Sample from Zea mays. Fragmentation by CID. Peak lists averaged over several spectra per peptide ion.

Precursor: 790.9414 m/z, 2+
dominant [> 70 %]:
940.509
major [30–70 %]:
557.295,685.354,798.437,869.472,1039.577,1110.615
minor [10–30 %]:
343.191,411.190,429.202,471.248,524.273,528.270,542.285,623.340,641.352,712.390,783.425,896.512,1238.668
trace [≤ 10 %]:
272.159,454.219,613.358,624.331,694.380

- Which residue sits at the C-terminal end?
  Arginine, i.e. R.

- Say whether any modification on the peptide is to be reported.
  Negative.

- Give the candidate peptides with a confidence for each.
  LSAAQAVAAIQPTSPR - confident

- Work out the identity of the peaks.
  {"y5+": 557.30, "y6+": 685.35, "y7+": 798.44, "y8+": 869.47, "y9+": 940.51, "y10+": 1039.58, "y11+": 1110.62, "y12+": 1238.67, "b3+": 272.16, "b4+": 343.19, "b5+": 471.25, "b6+": 542.29, "b7+": 641.35, "b8+": 712.39, "b9+": 783.43, "b10+": 896.51, "b5-NH3+": 454.22, "b6-H2O+": 524.27, "b7-H2O+": 623.34, "b7-NH3+": 624.33, "b8-H2O+": 694.38, "a7+": 613.36}